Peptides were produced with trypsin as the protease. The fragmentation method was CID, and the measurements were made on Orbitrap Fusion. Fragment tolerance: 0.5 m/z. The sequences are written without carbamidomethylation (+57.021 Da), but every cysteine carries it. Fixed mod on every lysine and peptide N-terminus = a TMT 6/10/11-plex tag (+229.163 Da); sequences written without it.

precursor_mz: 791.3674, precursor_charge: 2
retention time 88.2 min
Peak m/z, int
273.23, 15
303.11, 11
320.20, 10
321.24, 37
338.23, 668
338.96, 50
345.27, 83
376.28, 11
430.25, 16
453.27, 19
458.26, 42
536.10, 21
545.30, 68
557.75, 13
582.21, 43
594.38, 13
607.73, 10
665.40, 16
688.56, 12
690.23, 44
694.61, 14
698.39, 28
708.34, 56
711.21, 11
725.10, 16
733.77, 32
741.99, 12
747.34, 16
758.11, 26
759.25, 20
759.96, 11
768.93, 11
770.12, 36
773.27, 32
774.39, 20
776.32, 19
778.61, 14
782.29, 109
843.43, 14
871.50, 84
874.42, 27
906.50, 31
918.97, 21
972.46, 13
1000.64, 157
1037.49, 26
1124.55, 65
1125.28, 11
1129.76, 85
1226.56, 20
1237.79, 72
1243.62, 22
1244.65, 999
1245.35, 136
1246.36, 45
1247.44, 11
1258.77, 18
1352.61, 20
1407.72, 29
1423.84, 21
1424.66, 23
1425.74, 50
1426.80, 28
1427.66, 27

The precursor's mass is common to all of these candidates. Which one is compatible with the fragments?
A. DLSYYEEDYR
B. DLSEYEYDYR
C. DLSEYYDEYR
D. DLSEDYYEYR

Candidate A: DLSYYEEDYR.

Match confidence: almost certain
Peaks accounted for:
338.23,y2 +YR
582.21,y4 +ED
874.42,y6 +YE
1037.49,y7 +Y
1124.55,y8 +S
1237.79,y9 +L
345.27,b1 +D
458.26,b2 +L
545.30,b3 +S
708.34,b4 +Y
871.50,b5 +Y
1000.64,b6 +E
1129.76,b7 +E
1244.65,b8 +D
1407.72,b9 +Y
321.24,y2-NH3
1226.56,b8-H2O
782.29,prec-H2O^2